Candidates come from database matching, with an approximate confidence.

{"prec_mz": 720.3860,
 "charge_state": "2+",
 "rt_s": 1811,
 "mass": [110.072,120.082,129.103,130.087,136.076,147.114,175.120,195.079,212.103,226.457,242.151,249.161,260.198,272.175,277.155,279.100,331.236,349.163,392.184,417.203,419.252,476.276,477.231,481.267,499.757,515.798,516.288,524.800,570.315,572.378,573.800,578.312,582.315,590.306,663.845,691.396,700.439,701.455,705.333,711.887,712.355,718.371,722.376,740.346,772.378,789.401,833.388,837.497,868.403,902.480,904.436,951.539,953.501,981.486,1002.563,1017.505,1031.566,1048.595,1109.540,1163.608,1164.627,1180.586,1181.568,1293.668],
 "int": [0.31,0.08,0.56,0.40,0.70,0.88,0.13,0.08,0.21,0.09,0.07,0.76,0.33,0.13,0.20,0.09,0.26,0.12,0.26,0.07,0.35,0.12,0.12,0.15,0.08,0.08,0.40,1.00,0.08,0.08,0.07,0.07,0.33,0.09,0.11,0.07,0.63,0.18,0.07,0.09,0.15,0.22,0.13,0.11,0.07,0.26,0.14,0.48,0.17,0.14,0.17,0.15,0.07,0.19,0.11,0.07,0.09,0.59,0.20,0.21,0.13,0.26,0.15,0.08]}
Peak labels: 147.114: y1+; 260.198: y2+; 331.236: y3+; 572.378: y5+; 700.439: y7+; 837.497: y8+; 419.252: y8++; 951.539: y9+; 476.276: y9++; 1048.595: y10+; 524.800: y10++; 1163.608: y11+; 582.315: y11++; 663.845: y12++; 277.155: b2+; 392.184: b3+; 740.346: b6+; 868.403: b8+; 981.486: b9+; 1109.540: b10+; 1180.586: b11+; 1293.668: b12+; 129.103: y1-H2O+; 130.087: y1-NH3+; 1031.566: y10-NH3+; 516.288: y10-NH3++; 573.800: y11-NH3++; 249.161: a2+; 212.103: int PN; 242.151: int LQ; 279.100: int YD; 349.163: int PNH; 590.306: int PNHGAL; 110.072: immonium H; 136.076: immonium Y
Assignment: LYDPNHGALQALK (secure, 99%)
Mods: none | Mass error: +0.4 ppm | Intensity explained: 76% | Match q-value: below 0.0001

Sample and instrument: Peptides were produced with trypsin as the protease. The fragments were produced by HCD.